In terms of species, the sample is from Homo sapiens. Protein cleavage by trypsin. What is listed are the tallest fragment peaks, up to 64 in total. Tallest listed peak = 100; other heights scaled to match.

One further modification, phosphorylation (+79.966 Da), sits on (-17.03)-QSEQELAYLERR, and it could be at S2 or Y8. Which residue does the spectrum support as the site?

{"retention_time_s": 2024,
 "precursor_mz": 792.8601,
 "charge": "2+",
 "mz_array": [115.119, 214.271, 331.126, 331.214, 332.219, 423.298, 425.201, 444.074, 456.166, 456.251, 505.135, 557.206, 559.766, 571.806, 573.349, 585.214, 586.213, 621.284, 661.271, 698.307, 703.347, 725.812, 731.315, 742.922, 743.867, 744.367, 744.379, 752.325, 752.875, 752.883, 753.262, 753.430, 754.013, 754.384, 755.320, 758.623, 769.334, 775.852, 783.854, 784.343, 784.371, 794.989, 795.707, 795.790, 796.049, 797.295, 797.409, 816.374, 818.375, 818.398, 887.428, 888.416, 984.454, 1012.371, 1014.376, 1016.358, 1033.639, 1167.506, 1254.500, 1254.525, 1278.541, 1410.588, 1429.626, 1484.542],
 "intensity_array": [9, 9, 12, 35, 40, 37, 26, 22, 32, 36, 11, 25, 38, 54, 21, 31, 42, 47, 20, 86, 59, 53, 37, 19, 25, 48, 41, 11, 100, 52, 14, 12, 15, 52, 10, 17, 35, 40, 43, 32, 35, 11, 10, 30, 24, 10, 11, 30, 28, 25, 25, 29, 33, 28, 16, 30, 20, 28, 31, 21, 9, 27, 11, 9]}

The answer is Y8, corresponding to (-17.03)-QSEQELAY(+79.97)LERR. b4 at 456.166, b6 at 698.307 and b7 at 769.334 can be matched with the modification on Y8, but not with it on S2.

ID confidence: secure, 99%
Explained peaks: y2 331.214, b4 456.166, y4 573.349, b5 585.214, b6 698.307, prec-98^2+ 743.867, b7-17 752.325, b7 769.334, prec-18^2+ 783.854, prec-17^2+ 784.343, y5 816.374, y6 887.428, b8 1012.371, b10 1254.500, b11 1410.588